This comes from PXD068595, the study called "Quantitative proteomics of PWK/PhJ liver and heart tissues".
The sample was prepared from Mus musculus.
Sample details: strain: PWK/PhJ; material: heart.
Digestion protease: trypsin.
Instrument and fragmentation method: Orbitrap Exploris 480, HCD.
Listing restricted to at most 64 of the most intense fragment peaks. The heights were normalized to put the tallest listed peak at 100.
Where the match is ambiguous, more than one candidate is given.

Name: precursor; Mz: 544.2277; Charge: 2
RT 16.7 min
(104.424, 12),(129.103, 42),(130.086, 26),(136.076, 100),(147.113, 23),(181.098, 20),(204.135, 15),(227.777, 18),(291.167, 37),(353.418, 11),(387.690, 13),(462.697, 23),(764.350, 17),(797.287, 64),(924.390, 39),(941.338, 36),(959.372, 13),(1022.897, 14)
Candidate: YC(+57.02)DRSDSGK [very high]
Modified residues: carbamidomethylation on C2
Observed mass: 1086.441 Da
Order taken from the database: D3-D6
Peak assignments:
(104.424, 12) [none],(129.103, 42) [y(1)-18],(130.086, 26) [y(1)-17],(136.076, 100) [imm(Y)],(147.113, 23) [y(1)],(181.098, 20) [none],(204.135, 15) [y(2)],(227.777, 18) [none],(291.167, 37) [y(3)],(353.418, 11) [none],(387.690, 13) [none],(462.697, 23) [y(8)^2+],(764.350, 17) [y(7)],(797.287, 64) [b(6)],(924.390, 39) [y(8)],(941.338, 36) [b(8)],(959.372, 13) [none],(1022.897, 14) [none]